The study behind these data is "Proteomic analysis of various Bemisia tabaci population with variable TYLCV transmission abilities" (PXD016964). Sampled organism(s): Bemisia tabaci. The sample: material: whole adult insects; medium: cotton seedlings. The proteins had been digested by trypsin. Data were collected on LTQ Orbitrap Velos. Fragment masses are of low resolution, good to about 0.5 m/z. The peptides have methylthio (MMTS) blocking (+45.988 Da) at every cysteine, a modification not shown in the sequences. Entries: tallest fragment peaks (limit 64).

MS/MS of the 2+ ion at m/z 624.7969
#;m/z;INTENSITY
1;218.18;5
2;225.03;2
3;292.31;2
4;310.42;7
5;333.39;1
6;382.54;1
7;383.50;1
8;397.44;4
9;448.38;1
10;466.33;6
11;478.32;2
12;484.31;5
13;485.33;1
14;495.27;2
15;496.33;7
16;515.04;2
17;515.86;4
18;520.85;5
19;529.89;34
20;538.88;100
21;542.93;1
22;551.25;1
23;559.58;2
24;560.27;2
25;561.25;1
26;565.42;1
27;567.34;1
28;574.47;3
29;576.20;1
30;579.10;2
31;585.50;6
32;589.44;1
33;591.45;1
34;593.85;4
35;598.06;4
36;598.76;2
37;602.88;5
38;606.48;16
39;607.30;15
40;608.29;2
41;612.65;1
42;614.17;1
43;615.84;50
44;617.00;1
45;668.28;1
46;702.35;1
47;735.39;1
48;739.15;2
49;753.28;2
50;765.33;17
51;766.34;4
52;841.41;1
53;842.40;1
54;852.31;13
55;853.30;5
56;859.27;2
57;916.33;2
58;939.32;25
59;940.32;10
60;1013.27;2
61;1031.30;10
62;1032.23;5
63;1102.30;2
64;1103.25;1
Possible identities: {"TAHSSPTAYDAK": 0.99}
Modifications: none; Precursor error: +0.8 ppm; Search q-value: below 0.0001; Protein match: DZF domain-containing protein (BEMITA_LOCUS1238, A0A9P0A0M1); Residues: 81-92; Species: Bemisia tabaci; Stretches of unproven order: P6-A8, A11-K12
Labelled peaks:
m/z 218.18: y2
m/z 496.33: y4
m/z 765.33: y7
m/z 852.31: y8
m/z 939.32: y9
m/z 538.88: y10(2+)
m/z 574.47: y11(2+)
m/z 310.42: b3
m/z 397.44: b4
m/z 484.31: b5
m/z 916.33: b9
m/z 1031.30: b10
m/z 478.32: y4-H2O
m/z 529.89: y10-H2O(2+)
m/z 466.33: b5-H2O
m/z 615.84: precursor-H2O(2+)
m/z 485.33: b5 M+1
m/z 766.34: y7 M+1
m/z 853.30: y8 M+1
m/z 940.32: y9 M+1
m/z 1032.23: b10 M+1